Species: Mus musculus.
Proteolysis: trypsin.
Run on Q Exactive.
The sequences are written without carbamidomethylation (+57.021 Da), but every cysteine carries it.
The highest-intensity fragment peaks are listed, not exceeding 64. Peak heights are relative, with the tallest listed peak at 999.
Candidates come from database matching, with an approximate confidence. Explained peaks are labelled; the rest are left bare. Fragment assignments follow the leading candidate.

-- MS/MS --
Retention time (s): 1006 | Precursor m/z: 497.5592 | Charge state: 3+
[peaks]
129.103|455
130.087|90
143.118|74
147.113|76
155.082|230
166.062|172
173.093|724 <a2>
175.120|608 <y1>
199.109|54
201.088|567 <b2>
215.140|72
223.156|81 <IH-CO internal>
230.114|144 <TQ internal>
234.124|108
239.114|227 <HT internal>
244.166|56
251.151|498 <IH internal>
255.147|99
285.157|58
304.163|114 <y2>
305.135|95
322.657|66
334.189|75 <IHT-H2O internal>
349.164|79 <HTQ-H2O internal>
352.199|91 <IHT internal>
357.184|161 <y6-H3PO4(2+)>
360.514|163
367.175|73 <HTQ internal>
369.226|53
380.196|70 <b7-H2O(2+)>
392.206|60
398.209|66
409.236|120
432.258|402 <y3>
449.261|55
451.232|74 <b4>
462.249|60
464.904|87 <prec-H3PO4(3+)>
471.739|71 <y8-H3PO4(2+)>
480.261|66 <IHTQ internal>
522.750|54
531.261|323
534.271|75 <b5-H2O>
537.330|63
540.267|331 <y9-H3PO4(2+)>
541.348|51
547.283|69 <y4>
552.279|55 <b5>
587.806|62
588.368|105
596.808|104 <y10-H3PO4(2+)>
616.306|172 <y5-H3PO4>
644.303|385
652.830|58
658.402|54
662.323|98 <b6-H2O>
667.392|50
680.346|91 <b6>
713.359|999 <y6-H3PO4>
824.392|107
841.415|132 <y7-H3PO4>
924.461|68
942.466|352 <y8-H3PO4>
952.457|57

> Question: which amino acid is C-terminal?
Arginine [R].

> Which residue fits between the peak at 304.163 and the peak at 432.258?
The difference is 128.095, which corresponds to lysine (K), residue mass 128.095.

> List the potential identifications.
AEIHTQPS(ph)DKER (firm, 99%)

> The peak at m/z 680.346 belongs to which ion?
It is b6 at m/z 680.346: the first 6 residues (AEIHTQ), charge 1+.